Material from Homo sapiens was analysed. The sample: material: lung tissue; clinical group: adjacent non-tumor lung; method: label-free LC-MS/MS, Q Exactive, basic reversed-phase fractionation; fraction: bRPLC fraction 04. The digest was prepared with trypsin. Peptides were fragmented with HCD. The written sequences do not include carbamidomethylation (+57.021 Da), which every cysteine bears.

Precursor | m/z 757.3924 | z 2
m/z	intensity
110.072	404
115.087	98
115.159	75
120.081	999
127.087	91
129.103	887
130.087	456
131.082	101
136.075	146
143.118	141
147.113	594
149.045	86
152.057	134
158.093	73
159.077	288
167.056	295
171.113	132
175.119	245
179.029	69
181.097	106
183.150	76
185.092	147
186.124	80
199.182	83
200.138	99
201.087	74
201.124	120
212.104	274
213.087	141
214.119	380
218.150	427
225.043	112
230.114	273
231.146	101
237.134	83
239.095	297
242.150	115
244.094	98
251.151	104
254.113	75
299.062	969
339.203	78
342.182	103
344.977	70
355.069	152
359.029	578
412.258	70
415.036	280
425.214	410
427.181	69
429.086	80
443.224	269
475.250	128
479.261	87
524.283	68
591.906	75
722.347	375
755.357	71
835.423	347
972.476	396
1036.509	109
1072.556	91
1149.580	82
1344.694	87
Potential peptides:
1) (carb)-GLQTVHINENFAK	99%
Molecular formula: C66H104N20O21; Monoisotopic mass: 1512.7685 Da; Intensity explained: 52%; Bond coverage: 9 of 12; Species: Homo sapiens; Measured neutral mass: 1512.770 Da; Stretches of unproven order: G1-L2, V5-H6, N8-E9
Peak labels:
* 110.072 = imm. H
* 120.081 = imm. F
* 129.103 = y1-H2O
* 130.087 = y1-NH3
* 147.113 = y1
* 186.124 = a2
* 200.138 = y2-H2O
* 201.124 = y2-NH3
* 212.104 = QT-H2O internal
* 214.119 = b2
* 218.150 = y2
* 230.114 = QT internal
* 237.134 = VH internal
* 242.150 = LQ internal
* 244.094 = NE internal
* 251.151 = HI internal
* 342.182 = b3
* 425.214 = b4-H2O
* 443.224 = b4
* 479.261 = y4
* 524.283 = b5-H2O
* 722.347 = y6
* 835.423 = y7
* 1149.580 = b10